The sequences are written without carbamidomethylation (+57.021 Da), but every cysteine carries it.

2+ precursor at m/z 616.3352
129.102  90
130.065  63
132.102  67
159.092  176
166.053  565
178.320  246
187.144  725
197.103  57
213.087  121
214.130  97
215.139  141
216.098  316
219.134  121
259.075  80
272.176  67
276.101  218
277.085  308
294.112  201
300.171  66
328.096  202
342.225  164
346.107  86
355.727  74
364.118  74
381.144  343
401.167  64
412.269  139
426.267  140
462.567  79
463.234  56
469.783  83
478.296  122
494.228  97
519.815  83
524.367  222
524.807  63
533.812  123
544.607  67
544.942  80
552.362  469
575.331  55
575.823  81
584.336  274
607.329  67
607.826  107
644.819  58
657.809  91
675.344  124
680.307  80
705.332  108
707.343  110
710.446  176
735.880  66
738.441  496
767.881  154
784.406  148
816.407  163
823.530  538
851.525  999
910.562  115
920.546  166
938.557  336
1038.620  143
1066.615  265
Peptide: GRKPIWLSQM[+15.9949], 99%
Modified residues: oxidation on M10 | Molecular formula: C55H90N16O14S | Precursor error: +1.2 ppm | Intensity explained: 66% | Bond coverage: 7 of 9 | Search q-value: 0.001 | Peptide ends: one end was not made by the enzyme
Peak identities: b7 (851.525) | y1 (166.053) | a7 (823.530) | b6 (738.441) | b5 (552.362) | y3 (381.144) | b8 (938.557) | int(SQ) (216.098) | y2-NH3 (277.085) | parent-CH4SO^2 (584.336) | b9 (1066.615) | a5 (524.367) | y2-H2O (276.101) | y2 (294.112) | a6 (710.446) | Imm-W (159.092) | b8-H2O (920.546) | b3 (342.225) | a9 (1038.620) | b7^2 (426.267) | b9^2 (533.812) | a8 (910.562) | parent-NH3^2 (607.826) | y4 (494.228) | b2 (214.130) | b8^2 (469.783) | y5 (680.307) | y3-NH3 (364.118) | int(IW-CO) (272.176) | parent-H2O^2 (607.329) | int(IW) (300.171) | b9-H2O^2 (524.807) | b2-NH3 (197.103)

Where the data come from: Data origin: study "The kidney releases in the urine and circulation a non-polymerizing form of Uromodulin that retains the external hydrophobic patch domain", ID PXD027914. Sample from Homo sapiens. Experimental condition: method: Orbitrap Fusion Lumos, chymotrypsin digest, EThcD. Proteins were cut into peptides with chymotrypsin. Fragmentation: HCD.